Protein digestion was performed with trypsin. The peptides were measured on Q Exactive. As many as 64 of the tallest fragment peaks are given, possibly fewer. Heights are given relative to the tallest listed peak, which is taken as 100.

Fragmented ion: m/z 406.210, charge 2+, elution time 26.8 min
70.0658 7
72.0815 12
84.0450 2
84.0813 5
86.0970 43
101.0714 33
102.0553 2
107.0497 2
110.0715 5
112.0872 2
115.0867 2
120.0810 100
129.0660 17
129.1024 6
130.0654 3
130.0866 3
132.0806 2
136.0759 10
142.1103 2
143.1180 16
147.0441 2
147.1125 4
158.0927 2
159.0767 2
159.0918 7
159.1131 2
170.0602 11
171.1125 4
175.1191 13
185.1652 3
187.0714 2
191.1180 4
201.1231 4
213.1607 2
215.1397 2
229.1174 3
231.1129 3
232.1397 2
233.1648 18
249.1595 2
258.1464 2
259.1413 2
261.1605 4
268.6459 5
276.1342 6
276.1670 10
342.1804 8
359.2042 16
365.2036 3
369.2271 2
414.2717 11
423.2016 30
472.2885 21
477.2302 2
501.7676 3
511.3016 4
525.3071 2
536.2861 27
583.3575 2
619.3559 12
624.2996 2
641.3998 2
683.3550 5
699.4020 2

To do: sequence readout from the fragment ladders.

Charge 2+ and m/z 406.210 put the neutral mass of the precursor at 810.405 Da.

y-ion series, C-terminus onward, starting at 19.018 (water plus a proton):
y1 175.1191: +156.1013 = R
y2 276.1670: +101.0479 = T
y3 423.2016: +147.0346 = M(+15.99)
y4 536.2861: +113.0845 = L/I
y5 683.3550: +147.0689 = F
Intact peptide (MH+) less the final y ion: 128.06 = a gap consistent with Q, or A + G

b ladder (N-terminus first), start = proton (1.007):
b? 129.0660: +128.0587 = a gap consistent with Q, or A + G
b? 276.1342: +147.0682 = F

From these steps alone: [128.0587]FLM(ox)TR. Read L as L or I.

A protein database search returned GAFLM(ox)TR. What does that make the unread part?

- GA: calculated 128.059, observed 128.0587
Its calculated mass is 810.406 Da, and the precursor gives 810.405.

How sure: 99%
Marked peaks: 86.0970 (imm(L/I)); 101.0714 (a2); 112.0872 (imm(R-NH3)); 120.0810 (imm(F)); 129.0660 (b2); 158.0927 (y1-NH3); 175.1191 (y1); 233.1648 (int(FL-CO)); 259.1413 (y2-NH3); 261.1605 (int(FL)); 268.6459 (y4^2); 276.1342 (b3); 276.1670 (y2); 342.1804 (y5^2); 359.2042 (y3-CH4SO); 423.2016 (y3); 472.2885 (y4-CH4SO); 536.2861 (y4); 619.3559 (y5-CH4SO); 683.3550 (y5)